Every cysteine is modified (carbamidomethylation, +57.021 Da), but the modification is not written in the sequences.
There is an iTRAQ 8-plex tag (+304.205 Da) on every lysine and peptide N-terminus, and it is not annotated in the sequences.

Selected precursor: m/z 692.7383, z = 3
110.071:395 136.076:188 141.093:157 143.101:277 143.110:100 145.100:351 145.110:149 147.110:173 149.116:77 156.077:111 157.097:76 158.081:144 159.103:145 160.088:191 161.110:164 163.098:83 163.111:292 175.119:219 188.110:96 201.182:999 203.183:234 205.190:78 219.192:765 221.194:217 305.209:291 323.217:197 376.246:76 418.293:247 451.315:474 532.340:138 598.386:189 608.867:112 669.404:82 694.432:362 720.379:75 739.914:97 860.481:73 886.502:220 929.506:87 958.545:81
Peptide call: LNHKDFDFK (confidence 0.99)
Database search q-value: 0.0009
Marked peaks:
m/z 451.315: y1+
m/z 110.071: imm H
m/z 418.293: b1+
m/z 598.386: y2+
m/z 532.340: b2+
m/z 608.867: b5++
m/z 739.914: b7++
m/z 669.404: b3+
m/z 860.481: y4+

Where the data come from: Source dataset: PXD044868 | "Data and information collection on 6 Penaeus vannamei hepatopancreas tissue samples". The sample originates from Penaeus vannamei. Sample details: material: hepatopancreas; treatment: white spot syndrome virus infection; time: 12 h post infection. The proteins underwent trypsin digestion. For these measurements the instrument was Q Exactive HF.